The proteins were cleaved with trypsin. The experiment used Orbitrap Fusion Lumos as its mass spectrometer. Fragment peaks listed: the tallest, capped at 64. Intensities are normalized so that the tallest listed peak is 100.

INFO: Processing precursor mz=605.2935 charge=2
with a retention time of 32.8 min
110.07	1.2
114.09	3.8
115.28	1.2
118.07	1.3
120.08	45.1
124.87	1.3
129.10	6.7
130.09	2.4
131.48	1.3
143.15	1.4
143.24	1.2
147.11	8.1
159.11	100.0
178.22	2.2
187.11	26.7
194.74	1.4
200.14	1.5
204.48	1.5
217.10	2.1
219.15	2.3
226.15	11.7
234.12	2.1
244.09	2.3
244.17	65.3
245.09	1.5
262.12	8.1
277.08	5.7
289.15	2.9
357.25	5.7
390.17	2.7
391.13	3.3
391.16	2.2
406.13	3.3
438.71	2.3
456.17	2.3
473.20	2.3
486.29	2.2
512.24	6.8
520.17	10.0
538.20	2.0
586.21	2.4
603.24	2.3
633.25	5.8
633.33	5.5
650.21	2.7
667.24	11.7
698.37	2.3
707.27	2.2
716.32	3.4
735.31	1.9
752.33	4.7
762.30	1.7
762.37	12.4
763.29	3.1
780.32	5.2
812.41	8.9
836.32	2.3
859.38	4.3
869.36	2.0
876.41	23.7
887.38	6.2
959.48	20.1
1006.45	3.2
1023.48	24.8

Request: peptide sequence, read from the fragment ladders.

Precursor (2+) at m/z 605.2935: neutral mass 1208.572 Da.

With water plus a proton (19.018) as the starting point, the y ladder from the C-terminus reads:
y1 147.11: +128.09 = K
y2 244.17: +97.06 = P
y3 357.25: +113.08 = L/I
y4 486.29: +129.04 = E
y5 633.33: +147.04 = M(+15.99)
y6 762.37: +129.04 = E
y7 876.41: +114.04 = N
y8 1023.48: +147.07 = F
How far from the last y ion to MH+? 186.10 = tentatively S + V, order unknown

Result: [186.10 Da]FNEM(+15.99)ELPK, incomplete where a mass is shown. Each L may be isoleucine.

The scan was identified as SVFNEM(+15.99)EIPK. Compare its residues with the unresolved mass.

- SV: calculated 186.100, observed 186.10
The peptide's calculated mass is 1208.575 Da.

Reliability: 0.99
Fragment matches: 147.11 is y1; 244.17 is y2; 357.25 is y3; 486.29 is y4; 633.33 is y5; 762.37 is y6; 876.41 is y7; 438.71 is y7++; 1023.48 is y8; 512.24 is y8++; 187.11 is b2; 129.10 is y1-H2O; 130.09 is y1-NH3; 226.15 is y2-H2O; 698.37 is y6-CH4SO; 812.41 is y7-CH4SO; 859.38 is y7-NH3; 959.48 is y8-CH4SO; 1006.45 is y8-NH3; 707.27 is b6-NH3; 836.32 is b7-NH3; 159.11 is a2; 234.12 is int. FN-CO; 244.09 is int. NE; 262.12 is int. FN; 277.08 is int. EM(+15.99); 390.17 is int. M(+15.99)EI; 391.13 is int. NEM(+15.99); 391.16 is int. FNE; 406.13 is int. EM(+15.99)E; 520.17 is int. NEM(+15.99)E; 538.20 is int. FNEM(+15.99); 120.08 is immonium F